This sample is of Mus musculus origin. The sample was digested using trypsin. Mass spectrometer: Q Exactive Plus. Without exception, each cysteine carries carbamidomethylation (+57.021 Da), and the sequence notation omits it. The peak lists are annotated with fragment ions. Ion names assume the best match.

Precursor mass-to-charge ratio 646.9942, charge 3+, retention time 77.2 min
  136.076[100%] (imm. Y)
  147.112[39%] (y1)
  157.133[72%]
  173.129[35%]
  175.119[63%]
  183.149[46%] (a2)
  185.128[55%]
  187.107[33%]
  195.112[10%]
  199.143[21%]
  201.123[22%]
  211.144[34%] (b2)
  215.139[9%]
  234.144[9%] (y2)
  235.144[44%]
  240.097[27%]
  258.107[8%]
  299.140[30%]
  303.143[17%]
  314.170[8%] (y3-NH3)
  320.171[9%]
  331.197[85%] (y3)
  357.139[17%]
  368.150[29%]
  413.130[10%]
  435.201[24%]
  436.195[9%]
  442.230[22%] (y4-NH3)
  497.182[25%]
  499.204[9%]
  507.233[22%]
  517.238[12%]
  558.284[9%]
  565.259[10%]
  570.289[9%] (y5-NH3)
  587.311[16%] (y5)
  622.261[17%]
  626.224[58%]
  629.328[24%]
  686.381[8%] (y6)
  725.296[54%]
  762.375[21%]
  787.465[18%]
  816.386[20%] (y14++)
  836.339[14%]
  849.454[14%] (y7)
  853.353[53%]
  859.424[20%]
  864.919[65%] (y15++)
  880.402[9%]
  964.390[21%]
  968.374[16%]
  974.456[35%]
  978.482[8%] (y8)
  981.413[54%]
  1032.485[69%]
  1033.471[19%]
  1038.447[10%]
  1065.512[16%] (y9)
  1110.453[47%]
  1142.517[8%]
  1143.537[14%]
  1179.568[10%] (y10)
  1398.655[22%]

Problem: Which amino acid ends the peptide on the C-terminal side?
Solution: K = lysine.

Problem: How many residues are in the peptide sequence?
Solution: A total of 17 residues.

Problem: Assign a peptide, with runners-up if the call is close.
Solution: IPPPFAHNSEYVQQPSK
Reliability: 99%
Alternative assignments: n/a

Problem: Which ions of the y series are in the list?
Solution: y1, y2, y3, y5, y6, y7, y8, y9, y10, y14 and y15.

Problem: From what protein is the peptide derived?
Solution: Leucine-rich repeat-containing protein 7 (Lrrc7, Q80TE7), residues 1048 to 1064.

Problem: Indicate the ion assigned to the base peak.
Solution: The peak at m/z 136.076 is imm. Y: the immonium ion of tyrosine.

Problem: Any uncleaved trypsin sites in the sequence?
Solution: Missed cleavages: none.